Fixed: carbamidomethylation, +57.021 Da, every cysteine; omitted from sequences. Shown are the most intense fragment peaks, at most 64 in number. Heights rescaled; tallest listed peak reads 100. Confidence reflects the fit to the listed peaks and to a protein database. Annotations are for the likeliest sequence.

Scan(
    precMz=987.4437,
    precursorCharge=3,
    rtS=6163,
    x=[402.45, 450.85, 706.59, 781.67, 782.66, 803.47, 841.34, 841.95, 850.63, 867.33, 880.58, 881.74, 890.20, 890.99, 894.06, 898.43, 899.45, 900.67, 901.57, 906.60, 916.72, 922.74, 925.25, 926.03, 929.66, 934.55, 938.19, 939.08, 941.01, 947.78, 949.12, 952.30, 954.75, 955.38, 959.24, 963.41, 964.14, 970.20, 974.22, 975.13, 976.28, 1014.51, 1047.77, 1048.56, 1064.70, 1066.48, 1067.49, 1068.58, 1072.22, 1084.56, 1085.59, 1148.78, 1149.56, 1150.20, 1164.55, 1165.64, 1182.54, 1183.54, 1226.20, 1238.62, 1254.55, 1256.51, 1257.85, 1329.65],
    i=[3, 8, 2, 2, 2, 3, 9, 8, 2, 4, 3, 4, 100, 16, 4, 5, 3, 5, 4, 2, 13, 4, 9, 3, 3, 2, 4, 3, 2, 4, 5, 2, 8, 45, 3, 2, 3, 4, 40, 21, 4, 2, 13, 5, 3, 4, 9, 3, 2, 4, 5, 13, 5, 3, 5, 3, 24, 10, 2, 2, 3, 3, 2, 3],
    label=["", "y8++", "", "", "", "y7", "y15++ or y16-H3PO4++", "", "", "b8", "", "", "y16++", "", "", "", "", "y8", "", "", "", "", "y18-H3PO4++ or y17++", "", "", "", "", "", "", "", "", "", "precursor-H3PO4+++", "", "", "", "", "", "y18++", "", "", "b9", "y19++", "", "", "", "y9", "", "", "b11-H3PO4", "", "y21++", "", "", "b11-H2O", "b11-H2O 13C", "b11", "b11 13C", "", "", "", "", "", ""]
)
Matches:
1. SVTS[Phospho]PISDFPAPPPYSAVS[Phospho]PPPEAFSR: uncertain
2. S[Phospho]VTSPISDFPAPPPYSAVS[Phospho]PPPEAFSR: outside chance
3. SVT[Phospho]SPISDFPAPPPYSAVS[Phospho]PPPEAFSR: outside chance
Positional isomers that this scan does not fully resolve.
Source protein: Synaptopodin-2 (Synpo2, Q91YE8)
Precursor neutral mass: 2959.309 Da

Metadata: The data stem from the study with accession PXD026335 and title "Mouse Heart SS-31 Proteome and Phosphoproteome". Biological source: Mus musculus. The digest was prepared with trypsin. Ions fragmented via CID. Fragment masses are of low resolution, good to about 0.5 m/z.